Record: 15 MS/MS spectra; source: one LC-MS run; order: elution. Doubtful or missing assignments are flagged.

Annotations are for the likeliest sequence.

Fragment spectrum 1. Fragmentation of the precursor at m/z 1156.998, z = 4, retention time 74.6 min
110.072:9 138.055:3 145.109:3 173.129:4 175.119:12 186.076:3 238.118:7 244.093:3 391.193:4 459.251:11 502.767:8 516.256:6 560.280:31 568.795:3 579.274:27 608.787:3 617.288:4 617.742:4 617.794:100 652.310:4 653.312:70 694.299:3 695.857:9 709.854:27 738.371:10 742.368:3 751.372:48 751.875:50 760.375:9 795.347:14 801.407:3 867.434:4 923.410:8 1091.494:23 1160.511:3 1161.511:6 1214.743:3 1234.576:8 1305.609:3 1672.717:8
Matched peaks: 175.119 (y1 +R), 391.193 (y3 +SE), 579.274 (y5 +ST), 694.299 (y6 +D), 795.347 (y7 +T), 923.410 (y8 +Q), 1091.494 (y10 +PA), 516.256 (b3 +[iTRAQ4plex]-NQE), 459.251 (b5^2 +K[iTRAQ4plex]E), 502.767 (b6^2 +S), 560.280 (b7^2 +D), 1234.576 (b8 +D), 617.794 (b8^2), 1305.609 (b9 +A), 653.312 (b9^2), 709.854 (b10^2 +L), 760.375 (b11^2 +T), 1160.511 (y11-H3PO4), 608.787 (b8-H2O^2), 751.372 (b11-H2O^2), 751.875 (b11-NH3^2), 801.407 (b12-NH3^2), 244.093 (int NE), 110.072 (imm. H), 145.109 (cleaved tag), 1161.511 (y11-H3PO4 isotope)
Best hit: [iTRAQ4plex]-NQEK[iTRAQ4plex]ESDDALTVNEETSEESHQM[Oxidation]EGSGVS[Phospho]PAQTDSTSER via the M+2 peak
Est. probability: 40%
Alternatives: [iTRAQ4plex]-NQEK[iTRAQ4plex]ESDDALTVNEETSEESHQM[Oxidation]EGS[Phospho]GVSPAQTDSTSER via the M+2 peak, probability 10%; [iTRAQ4plex]-NQEK[iTRAQ4plex]ESDDALTVNEETSEES[Phospho]HQM[Oxidation]EGSGVSPAQTDSTSER via the M+2 peak, probability 10%; [iTRAQ4plex]-NQEK[iTRAQ4plex]ESDDALTVNEETS[Phospho]EESHQM[Oxidation]EGSGVSPAQTDSTSER via the M+2 peak, probability 10%
The peaks do not settle the modification site.

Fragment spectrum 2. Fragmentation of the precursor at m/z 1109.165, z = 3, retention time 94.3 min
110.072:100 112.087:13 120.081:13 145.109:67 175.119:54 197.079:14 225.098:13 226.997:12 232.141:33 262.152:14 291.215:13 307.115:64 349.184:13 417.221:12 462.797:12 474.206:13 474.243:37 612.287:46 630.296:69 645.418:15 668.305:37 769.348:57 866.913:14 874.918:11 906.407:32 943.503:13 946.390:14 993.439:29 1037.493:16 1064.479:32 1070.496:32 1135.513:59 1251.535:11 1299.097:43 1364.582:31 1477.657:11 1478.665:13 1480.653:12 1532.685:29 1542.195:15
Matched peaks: 175.119 (y1 +R), 262.152 (y2 +S), 349.184 (y3 +S), 668.305 (y6 +STM), 769.348 (y7 +T), 906.407 (y8 +H), 993.439 (y9 +S), 1064.479 (y10 +A), 1135.513 (y11 +A), 1364.582 (y13 +ND), 1477.657 (y14 +I), 232.141 (b1 +[iTRAQ4plex]-S), 417.221 (b3 +QG), 474.243 (b4 +G), 630.296 (b6-H3PO4), 874.918 (b16-H3PO4^2), 225.098 (int SH), 110.072 (imm. H), 112.087 (imm. R-NH3), 120.081 (imm. F), 145.109 (cleaved tag), 1478.665 (y14 isotope)
Best hit: [iTRAQ4plex]-SQGGSS[Phospho]PLSRENSTFSINDAASHTSTMSSR via the M+2 peak
Est. probability: 70%
Alternatives: [iTRAQ4plex]-SQGGS[Phospho]SPLSRENSTFSINDAASHTSTMSSR via the M+2 peak, probability 20%
The peaks do not settle the modification site.

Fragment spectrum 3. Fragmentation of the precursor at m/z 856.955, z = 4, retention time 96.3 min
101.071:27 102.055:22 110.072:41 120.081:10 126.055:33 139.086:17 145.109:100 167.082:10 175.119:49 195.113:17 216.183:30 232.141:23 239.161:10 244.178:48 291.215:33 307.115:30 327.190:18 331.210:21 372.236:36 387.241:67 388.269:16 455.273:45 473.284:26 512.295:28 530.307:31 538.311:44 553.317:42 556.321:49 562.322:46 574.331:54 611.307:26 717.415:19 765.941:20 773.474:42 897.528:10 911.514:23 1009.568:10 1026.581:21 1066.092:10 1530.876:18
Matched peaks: 175.119 (y1 +R), 773.474 (y5), 387.241 (y5^2), 611.307 (y9^2), 244.178 (b1 +[iTRAQ4plex]-V), 372.236 (b2 +Q), 473.284 (b3 +T), 574.331 (b4 +T), 1026.581 (y8-H3PO4), 562.322 (y9-H3PO4^2), 455.273 (b3-H2O), 556.321 (b4-H2O), 216.183 (a1), 195.113 (int PP), 101.071 (imm. Q), 145.109 (cleaved tag)
Best hit: [iTRAQ4plex]-VQTTPPPTIQGQK[iTRAQ4plex]VGSLT[Phospho]PPSS[Phospho]PK[iTRAQ4plex]TQR via the M+2 peak
Est. probability: 40%
Alternatives: [iTRAQ4plex]-VQTTPPPT[Phospho]IQGQK[iTRAQ4plex]VGSLTPPSS[Phospho]PK[iTRAQ4plex]TQR via the M+2 peak, probability 15%; [iTRAQ4plex]-VQTTPPPTIQGQK[iTRAQ4plex]VGS[Phospho]LTPPSS[Phospho]PK[iTRAQ4plex]TQR via the M+2 peak, probability 15%; [iTRAQ4plex]-VQTT[Phospho]PPPTIQGQK[iTRAQ4plex]VGSLTPPSS[Phospho]PK[iTRAQ4plex]TQR via the M+2 peak, probability 5%
The peaks do not settle the modification site.

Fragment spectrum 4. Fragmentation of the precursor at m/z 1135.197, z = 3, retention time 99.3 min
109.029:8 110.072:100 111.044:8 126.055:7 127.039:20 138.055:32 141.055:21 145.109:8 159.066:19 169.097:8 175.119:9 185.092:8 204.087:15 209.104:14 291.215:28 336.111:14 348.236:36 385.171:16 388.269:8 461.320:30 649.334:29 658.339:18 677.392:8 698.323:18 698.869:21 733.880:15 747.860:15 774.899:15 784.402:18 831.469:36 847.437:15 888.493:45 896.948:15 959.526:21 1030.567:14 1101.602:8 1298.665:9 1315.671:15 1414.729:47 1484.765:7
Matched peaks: 291.215 (y1 +K[iTRAQ4plex]), 348.236 (y2 +G), 461.320 (y3 +L), 677.392 (y5 +SE), 831.469 (y7 +PG), 888.493 (y8 +G), 959.526 (y9 +A), 1030.567 (y10 +A), 1101.602 (y11 +A), 1414.729 (y14 +PSE), 698.869 (y14-H2O^2), 896.948 (y18-H3PO4^2), 1315.671 (b12-H3PO4), 658.339 (b12-H3PO4^2), 698.323 (b12-H2O^2), 747.860 (b13-H2O^2), 169.097 (int AP), 185.092 (int PS), 209.104 (int HA), 385.171 (int APSE), 110.072 (imm. H), 145.109 (cleaved tag)
Best hit: [iTRAQ4plex]-LGSRS[Phospho]QSASSIDVST[Phospho]HAPSEAAAGPGSELGK[iTRAQ4plex] via the M+1 peak
Est. probability: 10%
Alternatives: [iTRAQ4plex]-LGSRS[Phospho]QSASSIDVS[Phospho]THAPSEAAAGPGSELGK[iTRAQ4plex] via the M+1 peak, probability 10%; [iTRAQ4plex]-LGS[Phospho]RSQSASSIDVST[Phospho]HAPSEAAAGPGSELGK[iTRAQ4plex] via the M+1 peak, probability 10%; [iTRAQ4plex]-LGS[Phospho]RSQSASSIDVS[Phospho]THAPSEAAAGPGSELGK[iTRAQ4plex] via the M+1 peak, probability 10%
The peaks do not settle the modification site.

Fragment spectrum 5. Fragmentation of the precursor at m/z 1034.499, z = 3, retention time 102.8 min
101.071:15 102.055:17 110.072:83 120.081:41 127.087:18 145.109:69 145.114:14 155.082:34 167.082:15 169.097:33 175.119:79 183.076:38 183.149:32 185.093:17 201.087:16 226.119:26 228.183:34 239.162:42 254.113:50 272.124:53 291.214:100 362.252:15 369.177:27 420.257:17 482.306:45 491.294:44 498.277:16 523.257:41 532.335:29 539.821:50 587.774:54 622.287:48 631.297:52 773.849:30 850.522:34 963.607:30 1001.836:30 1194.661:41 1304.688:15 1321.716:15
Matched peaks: 291.214 (y1 +K[iTRAQ4plex]), 420.257 (y2 +E), 491.294 (y3 +A), 850.522 (y5 +SK[iTRAQ4plex]), 963.607 (y6 +L), 482.306 (y6^2), 539.821 (y7^2 +D), 1321.716 (y9 +QD), 532.335 (b2 +[iTRAQ4plex]-K[iTRAQ4plex]D), 1304.688 (y9-NH3), 523.257 (b7-H3PO4^2), 587.774 (b8-H3PO4^2), 631.297 (b9-H3PO4^2), 101.071 (imm. Q), 102.055 (imm. E), 120.081 (imm. F), 145.109 (cleaved tag)
Best hit: [iTRAQ4plex]-K[iTRAQ4plex]DS[Phospho]EEGEESFSSVQDDLSK[iTRAQ4plex]AEK[iTRAQ4plex] via the M+1 peak
Est. probability: 95%

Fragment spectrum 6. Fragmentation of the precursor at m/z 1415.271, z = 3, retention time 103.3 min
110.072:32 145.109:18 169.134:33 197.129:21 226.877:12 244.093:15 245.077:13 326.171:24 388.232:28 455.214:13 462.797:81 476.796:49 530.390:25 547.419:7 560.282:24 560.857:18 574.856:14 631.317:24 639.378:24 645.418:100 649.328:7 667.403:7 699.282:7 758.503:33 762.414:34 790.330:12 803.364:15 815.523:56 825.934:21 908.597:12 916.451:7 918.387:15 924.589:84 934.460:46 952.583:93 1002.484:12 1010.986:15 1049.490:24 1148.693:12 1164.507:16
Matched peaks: 762.414 (y5), 934.460 (y7 +GD), 1049.490 (y8 +D), 1164.507 (y9 +D), 530.390 (b2 +[iTRAQ4plex]-LK[iTRAQ4plex]), 645.418 (b3 +D), 758.503 (b4 +L), 815.523 (b5 +G), 952.583 (b6 +H), 476.796 (b6^2), 574.856 (b8^2 +PV), 639.378 (b9^2 +E), 825.934 (b12^2 +EED), 916.451 (y7-H2O), 1010.986 (b16-H3PO4^2), 924.589 (a6), 169.134 (int PV-CO), 197.129 (int PV), 244.093 (int DQ), 245.077 (int ED), 326.171 (int PVE), 388.232 (int K[iTRAQ4plex]D), 455.214 (int PVEE), 560.282 (int DGDK[iTRAQ4plex]), 631.317 (int DK[iTRAQ4plex]DQ), 699.282 (int PVEEED), 110.072 (imm. H), 145.109 (cleaved tag)
Best hit: [iTRAQ4plex]-LK[iTRAQ4plex]DLGHPVEEEDES[Phospho]GDQEDDDDEIDDGDK[iTRAQ4plex]DQDI via the M+2 peak
Est. probability: 85%

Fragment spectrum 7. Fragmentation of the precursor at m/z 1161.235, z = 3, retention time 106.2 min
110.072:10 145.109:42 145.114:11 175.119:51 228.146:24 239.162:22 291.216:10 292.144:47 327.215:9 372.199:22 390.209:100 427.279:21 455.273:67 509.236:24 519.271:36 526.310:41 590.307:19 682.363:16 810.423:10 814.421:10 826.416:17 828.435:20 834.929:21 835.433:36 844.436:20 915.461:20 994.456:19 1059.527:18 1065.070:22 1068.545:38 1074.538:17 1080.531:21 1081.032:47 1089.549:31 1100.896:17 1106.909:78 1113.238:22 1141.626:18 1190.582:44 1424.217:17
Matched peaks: 175.119 (y1 +R), 390.209 (y3 +QS), 994.456 (y9), 1190.582 (y11 +PV), 292.144 (b1 +[iTRAQ4plex]-M[Oxidation]), 519.271 (b3 +VQ), 590.307 (b4 +A), 372.199 (y3-H2O), 834.929 (y15-H3PO4^2), 327.215 (b2-CH4SO), 455.273 (b3-CH4SO), 526.310 (b4-CH4SO), 828.435 (b7-CH4SO), 915.461 (b8-CH4SO), 1074.538 (b9-H2O), 1141.626 (b10-CH4SO), 509.236 (int PPAQD), 145.109 (cleaved tag), 835.433 (y15-H3PO4^2 isotope)
Best hit: [iTRAQ4plex]-M[Oxidation]VQASSQSLLPPAQDRPRS[Phospho]PVPSAFSDQSR via the M+2 peak
Est. probability: 85%

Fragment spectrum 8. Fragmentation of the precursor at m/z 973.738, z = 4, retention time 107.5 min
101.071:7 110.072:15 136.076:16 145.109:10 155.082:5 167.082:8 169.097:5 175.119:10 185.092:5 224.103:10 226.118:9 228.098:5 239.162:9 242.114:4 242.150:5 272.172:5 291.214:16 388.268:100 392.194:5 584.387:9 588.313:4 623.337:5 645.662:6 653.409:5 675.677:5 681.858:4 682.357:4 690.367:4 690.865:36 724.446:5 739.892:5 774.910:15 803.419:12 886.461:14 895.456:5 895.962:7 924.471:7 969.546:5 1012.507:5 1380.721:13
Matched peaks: 291.214 (y1 +K[iTRAQ4plex]), 388.268 (y2 +P), 584.387 (y4 +PV), 1380.721 (b11), 690.865 (b11^2), 774.910 (b13^2 +PA), 803.419 (b14^2 +G), 895.456 (b16^2 +PS), 1012.507 (b18^2 +YA), 653.409 (y5-H3PO4), 724.446 (y6-H3PO4), 969.546 (y9-H3PO4), 681.858 (b11-H2O^2), 682.357 (b11-NH3^2), 886.461 (b16-H2O^2), 155.082 (int GP), 167.082 (int PS-H2O), 169.097 (int PA), 185.092 (int PS), 224.103 (int GPS-H2O), 226.118 (int PAG), 242.114 (int GPS), 242.150 (int LQ), 101.071 (imm. Q), 136.076 (imm. Y), 145.109 (cleaved tag), 895.962 (b16^2 isotope)
Best hit: [iTRAQ4plex]-INK[iTRAQ4plex]TSSASTSDPAGPSYAAATLQASSAASSAS[Phospho]PVPK[iTRAQ4plex] via the M+1 peak
Est. probability: 90%

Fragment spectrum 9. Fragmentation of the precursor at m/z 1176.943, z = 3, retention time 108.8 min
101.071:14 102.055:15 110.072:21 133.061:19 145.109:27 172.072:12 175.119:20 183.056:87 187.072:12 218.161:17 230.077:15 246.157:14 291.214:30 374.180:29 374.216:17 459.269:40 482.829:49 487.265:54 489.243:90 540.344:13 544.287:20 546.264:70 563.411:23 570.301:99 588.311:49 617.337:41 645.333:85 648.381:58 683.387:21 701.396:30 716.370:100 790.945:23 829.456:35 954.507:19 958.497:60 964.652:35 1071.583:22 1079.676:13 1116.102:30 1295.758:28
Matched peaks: 291.214 (y1 +K[iTRAQ4plex]), 563.411 (y2 +K[iTRAQ4plex]), 964.652 (y4 +K[iTRAQ4plex]E), 482.829 (y4^2), 1079.676 (y5 +D), 540.344 (y5^2), 1295.758 (y7 +SE), 648.381 (y7^2), 790.945 (y10^2 +GLD), 246.157 (b1 +[iTRAQ4plex]-T), 374.216 (b2 +Q), 489.243 (b3 +D), 546.264 (b4 +G), 645.333 (b5 +V), 716.370 (b6 +A), 829.456 (b7 +L), 958.497 (b8 +E), 1071.583 (b9 +I), 1116.102 (y16-H3PO4^2), 218.161 (a1), 617.337 (a5), 187.072 (int EG), 101.071 (imm. Q), 102.055 (imm. E), 145.109 (cleaved tag)
Best hit: [iTRAQ4plex]-TQDGVALEIQPLNS[Phospho]QEGLDSEDK[iTRAQ4plex]EK[iTRAQ4plex]K[iTRAQ4plex] via the M+1 peak
Est. probability: 95%

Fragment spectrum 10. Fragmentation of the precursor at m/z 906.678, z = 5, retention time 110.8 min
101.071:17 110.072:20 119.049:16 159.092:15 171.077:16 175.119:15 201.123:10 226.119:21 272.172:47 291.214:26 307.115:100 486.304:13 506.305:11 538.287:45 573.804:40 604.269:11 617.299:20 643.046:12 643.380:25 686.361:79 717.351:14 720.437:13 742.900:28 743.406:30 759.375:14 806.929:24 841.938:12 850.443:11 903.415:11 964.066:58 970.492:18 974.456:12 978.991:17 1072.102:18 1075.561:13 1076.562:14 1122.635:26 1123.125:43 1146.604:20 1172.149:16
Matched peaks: 291.214 (y1 +K[iTRAQ4plex]), 506.305 (y3 +SQ), 720.437 (y5 +LT), 617.299 (b4), 1075.561 (b7 +K[iTRAQ4plex]AD), 538.287 (b7^2), 1146.604 (b8 +A), 573.804 (b8^2), 686.361 (b10^2 +PQ), 742.900 (b11^2 +I), 806.929 (b12^2 +Q), 850.443 (b13^2 +S), 964.066 (y15-H3PO4^2), 1072.102 (y17-H3PO4^2), 1122.635 (y18-H3PO4^2), 1172.149 (y19-H3PO4^2), 841.938 (b13-NH3^2), 978.991 (b16-H2O^2), 201.123 (int SL), 226.119 (int PQ), 101.071 (imm. Q), 743.406 (b11^2 isotope), 1076.562 (b7 isotope)
Best hit: [iTRAQ4plex]-TQQDK[iTRAQ4plex]ADAPQIQSSTSLVTSEPVTRPK[iTRAQ4plex]SLS[Phospho]DLTSQK[iTRAQ4plex] via the M+1 peak
Est. probability: 40%
Alternatives: [iTRAQ4plex]-TQQDK[iTRAQ4plex]ADAPQIQSSTSLVTSEPVTRPK[iTRAQ4plex]S[Phospho]LSDLTSQK[iTRAQ4plex] via the M+1 peak, probability 30%; [iTRAQ4plex]-TQQDK[iTRAQ4plex]ADAPQIQSSTSLVTSEPVT[Phospho]RPK[iTRAQ4plex]SLSDLTSQK[iTRAQ4plex] via the M+1 peak, probability 15%
The peaks do not settle the modification site.

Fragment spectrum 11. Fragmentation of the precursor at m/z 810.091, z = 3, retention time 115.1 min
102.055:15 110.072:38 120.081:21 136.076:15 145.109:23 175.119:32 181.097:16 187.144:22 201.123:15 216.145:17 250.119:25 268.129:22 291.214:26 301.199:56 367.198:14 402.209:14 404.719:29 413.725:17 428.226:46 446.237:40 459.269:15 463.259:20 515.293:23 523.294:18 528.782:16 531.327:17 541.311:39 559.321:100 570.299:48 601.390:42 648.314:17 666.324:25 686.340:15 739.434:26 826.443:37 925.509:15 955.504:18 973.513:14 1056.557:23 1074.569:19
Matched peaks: 175.119 (y1 +R), 216.145 (b1 +[iTRAQ4plex]-A), 102.055 (imm. E), 110.072 (imm. H), 120.081 (imm. F), 145.109 (cleaved tag)
Best hit: [iTRAQ4plex]-AASGFAFGSVPEHRTGPFRHR
Est. probability: 25%
Alternatives: [iTRAQ4plex]-HWSLTWTLC[Carbamidomethyl]EALWGHLK[iTRAQ4plex] via the M+2 peak, probability 20%
Different peptides fit this precursor.

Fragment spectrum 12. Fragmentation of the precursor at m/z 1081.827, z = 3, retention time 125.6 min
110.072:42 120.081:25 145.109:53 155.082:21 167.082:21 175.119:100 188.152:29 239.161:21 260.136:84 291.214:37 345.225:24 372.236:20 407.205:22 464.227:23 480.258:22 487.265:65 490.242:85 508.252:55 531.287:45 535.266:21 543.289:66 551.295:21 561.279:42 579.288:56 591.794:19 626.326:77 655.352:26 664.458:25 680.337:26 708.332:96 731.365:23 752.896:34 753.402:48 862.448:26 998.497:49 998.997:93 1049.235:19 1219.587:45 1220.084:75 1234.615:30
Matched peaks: 175.119 (y1 +R), 345.225 (y3 +AV), 531.287 (y5 +GE), 731.365 (y7 +AE), 543.289 (y10^2 +PTR), 260.136 (b1 +[iTRAQ4plex]-D), 407.205 (b2 +F), 508.252 (b3 +T), 579.288 (b4 +A), 708.332 (b5 +E), 626.326 (y12-H3PO4^2), 752.896 (y15-H3PO4^2), 998.497 (y20-H3PO4^2), 490.242 (b3-H2O), 561.279 (b4-H2O), 480.258 (a3), 551.295 (a4), 680.337 (a5), 155.082 (int PG), 120.081 (imm. F), 145.109 (cleaved tag), 753.402 (y15-H3PO4^2 isotope), 998.997 (y20-H3PO4^2 isotope)
Best hit: [iTRAQ4plex]-DFTAEPTENGSEAFPGVPS[Phospho]PTRAEGEAVR via the M+1 peak
Est. probability: 90%

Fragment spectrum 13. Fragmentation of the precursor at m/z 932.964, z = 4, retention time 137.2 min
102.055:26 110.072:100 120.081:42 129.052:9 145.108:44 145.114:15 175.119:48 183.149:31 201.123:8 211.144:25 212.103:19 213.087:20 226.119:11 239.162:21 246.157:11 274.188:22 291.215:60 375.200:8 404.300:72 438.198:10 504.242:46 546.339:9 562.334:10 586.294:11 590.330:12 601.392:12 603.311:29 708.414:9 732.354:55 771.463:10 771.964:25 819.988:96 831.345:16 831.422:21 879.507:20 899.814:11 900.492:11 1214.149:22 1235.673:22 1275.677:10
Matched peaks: 291.215 (y1 +K[iTRAQ4plex]), 404.300 (y2 +L), 601.392 (y8^2), 771.463 (y11^2 +PEN), 819.988 (y12^2 +P), 246.157 (b1 +[iTRAQ4plex]-T), 375.200 (b2 +E), 504.242 (b3 +E), 603.311 (b4 +V), 732.354 (b5 +E), 831.422 (b6 +V), 274.188 (y1-NH3), 879.507 (y13-H2O^2), 183.149 (int PI-CO), 211.144 (int PI), 212.103 (int NP), 213.087 (int DP), 438.198 (int PPEN), 590.330 (int PILEH), 102.055 (imm. E), 110.072 (imm. H), 771.964 (y11^2 isotope)
Best hit: [iTRAQ4plex]-TEEVEVES[Phospho]EEDPILEHPPENPVK[iTRAQ4plex]TLDLK[iTRAQ4plex] via the M+1 peak
Est. probability: 90%

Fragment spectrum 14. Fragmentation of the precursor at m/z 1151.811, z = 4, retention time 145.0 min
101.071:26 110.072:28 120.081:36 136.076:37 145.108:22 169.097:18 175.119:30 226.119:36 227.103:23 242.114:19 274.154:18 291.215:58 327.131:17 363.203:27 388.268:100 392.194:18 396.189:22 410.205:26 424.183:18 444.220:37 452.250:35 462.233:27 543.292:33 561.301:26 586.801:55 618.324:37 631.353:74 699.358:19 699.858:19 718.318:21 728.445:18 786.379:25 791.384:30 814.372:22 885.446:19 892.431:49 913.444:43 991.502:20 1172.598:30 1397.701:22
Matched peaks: 175.119 (y1 +R), 274.154 (b1 +[iTRAQ4plex]-E), 462.233 (b3 +TS), 561.301 (b4 +V), 618.324 (b5 +G), 452.250 (y6-H3PO4^2), 1172.598 (y9-H3PO4), 586.801 (y9-H3PO4^2), 1397.701 (y11-H3PO4), 699.358 (y11-H3PO4^2), 444.220 (b3-H2O), 543.292 (b4-H2O), 101.071 (imm. Q), 120.081 (imm. F), 136.076 (imm. Y), 145.108 (cleaved tag), 699.858 (y11-H3PO4^2 isotope)
Best hit: [iTRAQ4plex]-ETSVGFQN[Deamidated]GLNYIAIDVRGEQGSLAQSQPQPGDK[iTRAQ4plex]NS[Phospho]WSR via the M+1 peak
Est. probability: 30%
Alternatives: [iTRAQ4plex]-ETSVGFQNGLNYIAIDVRGEQGSLAQSQPQPGDK[iTRAQ4plex]NS[Phospho]WSR via the M+2 peak, probability 10%; [iTRAQ4plex]-ETSVGFQNGLNYIAIDVRGEQGSLAQSQPQPGDK[iTRAQ4plex]NSWS[Phospho]R via the M+2 peak, probability 10%

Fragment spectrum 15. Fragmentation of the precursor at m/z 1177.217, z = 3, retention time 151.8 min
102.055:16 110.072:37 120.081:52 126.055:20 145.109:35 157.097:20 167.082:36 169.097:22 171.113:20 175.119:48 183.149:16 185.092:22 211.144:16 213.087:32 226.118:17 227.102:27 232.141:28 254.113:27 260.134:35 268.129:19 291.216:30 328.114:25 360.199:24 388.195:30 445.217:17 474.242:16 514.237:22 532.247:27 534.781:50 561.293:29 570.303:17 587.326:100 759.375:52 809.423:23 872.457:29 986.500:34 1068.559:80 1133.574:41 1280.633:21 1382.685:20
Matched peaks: 175.119 (y1 +R), 232.141 (y2 +G), 474.242 (y4 +QN), 587.326 (y5 +L), 759.375 (y7 +GD), 872.457 (y8 +L), 986.500 (y9 +N), 1133.574 (y10 +F), 1280.633 (y11 +F), 260.134 (b1 +[iTRAQ4plex]-D), 388.195 (b3 +GA), 445.217 (b4 +G), 532.247 (b5 +S), 570.303 (y5-NH3), 514.237 (b5-H2O), 1068.559 (b10-H3PO4), 534.781 (b10-H3PO4^2), 360.199 (a3), 157.097 (int SP-CO), 167.082 (int SP-H2O), 171.113 (int LG), 183.149 (int PL-CO), 185.092 (int SP), 211.144 (int PL), 213.087 (int PD), 328.114 (int PDD), 120.081 (imm. F), 145.109 (cleaved tag)
Best hit: [iTRAQ4plex]-DGAGSPLRTS[Phospho]PPSTPSSPDDTFFNLGDLQNGR via the M+2 peak
Est. probability: 75%
Alternatives: [iTRAQ4plex]-DGAGSPLRT[Phospho]SPPSTPSSPDDTFFNLGDLQNGR via the M+2 peak, probability 10%
The peaks do not settle the modification site.

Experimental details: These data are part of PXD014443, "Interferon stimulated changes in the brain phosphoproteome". Sample organism: Mus musculus. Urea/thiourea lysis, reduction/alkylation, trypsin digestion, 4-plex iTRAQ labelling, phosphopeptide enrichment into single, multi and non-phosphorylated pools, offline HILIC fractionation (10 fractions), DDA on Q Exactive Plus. Proteins were cut into peptides with trypsin.